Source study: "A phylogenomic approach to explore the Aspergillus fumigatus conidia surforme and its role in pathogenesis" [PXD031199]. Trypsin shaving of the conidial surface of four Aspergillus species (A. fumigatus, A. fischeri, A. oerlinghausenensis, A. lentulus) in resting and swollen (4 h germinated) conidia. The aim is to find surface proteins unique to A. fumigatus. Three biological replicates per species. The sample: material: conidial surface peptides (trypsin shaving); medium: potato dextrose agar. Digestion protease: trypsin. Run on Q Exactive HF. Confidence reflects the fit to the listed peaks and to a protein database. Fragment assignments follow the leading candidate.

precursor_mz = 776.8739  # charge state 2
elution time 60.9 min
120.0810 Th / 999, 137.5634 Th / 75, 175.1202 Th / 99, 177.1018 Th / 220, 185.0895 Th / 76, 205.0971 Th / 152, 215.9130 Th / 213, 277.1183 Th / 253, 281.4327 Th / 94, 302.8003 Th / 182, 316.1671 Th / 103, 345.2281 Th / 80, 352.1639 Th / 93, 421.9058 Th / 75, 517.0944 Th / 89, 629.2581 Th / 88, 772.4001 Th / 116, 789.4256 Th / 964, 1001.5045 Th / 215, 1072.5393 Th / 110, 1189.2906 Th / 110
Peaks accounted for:
| m/z | ion |
|---|---|
| 120.0810 | imm(F) |
| 175.1202 | y1 |
| 177.1018 | a2 |
| 205.0971 | b2 |
| 277.1183 | int FE |
| 316.1671 | int PFA |
| 345.2281 | y3 |
| 352.1639 | b3 |
| 772.4001 | y7-17 |
| 789.4256 | y7 |
| 1001.5045 | y9 |
| 1072.5393 | y10 |
Putative peptide: GFFEAPDPFAEVAR, probability 99%
Mods: none | Elemental formula: C73H101N17O21 | Calculated mass: 1551.7358 Da | Cleavages seen: 7 of 13 | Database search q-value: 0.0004 | Precursor neutral mass: 1551.733 Da | Order not shown by the fragments: G1-F2, P6-D7, P8-E11, V12-A13